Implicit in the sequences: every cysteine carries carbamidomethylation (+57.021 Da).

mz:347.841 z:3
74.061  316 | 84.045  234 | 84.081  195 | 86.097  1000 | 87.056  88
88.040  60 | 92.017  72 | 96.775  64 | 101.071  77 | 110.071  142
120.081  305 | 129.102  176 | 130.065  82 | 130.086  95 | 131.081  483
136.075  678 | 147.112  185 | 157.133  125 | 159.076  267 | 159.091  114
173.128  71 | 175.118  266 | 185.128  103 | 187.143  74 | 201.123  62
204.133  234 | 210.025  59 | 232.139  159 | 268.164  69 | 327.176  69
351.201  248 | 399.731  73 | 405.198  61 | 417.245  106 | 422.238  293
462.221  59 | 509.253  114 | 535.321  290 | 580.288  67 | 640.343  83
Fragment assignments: 86.097 immonium L/I | 74.061 y1++ | 84.045 immonium Q-NH3 | 84.081 immonium K-NH3 | 147.112 y1 | 129.102 y1-H2O | 110.071 immonium H | 159.091 immonium W | 130.086 y1-NH3 | 87.056 immonium N | 640.343 y5 | 101.071 immonium Q | 405.198 y6-NH3++ | 88.040 immonium D | 462.221 y7-NH3++
ID: TNWDQLHK (confidence 0.90)
Elemental formula: C46H68N14O14 | Calculated monoisotopic mass: 1040.5039 Da | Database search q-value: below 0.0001 | Observed mass: 1040.501 Da | Stretches of unproven order: T1-W3, D4-H7

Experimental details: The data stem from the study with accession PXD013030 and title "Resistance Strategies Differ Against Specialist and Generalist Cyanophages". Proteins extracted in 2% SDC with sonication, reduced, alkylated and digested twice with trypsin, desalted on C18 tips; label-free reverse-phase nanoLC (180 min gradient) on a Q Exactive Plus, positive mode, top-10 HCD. The sample: organism: Synechococcus; treatment: cyanophage infection. Digestion of the proteins employed trypsin. Note that fragmentation was by HCD.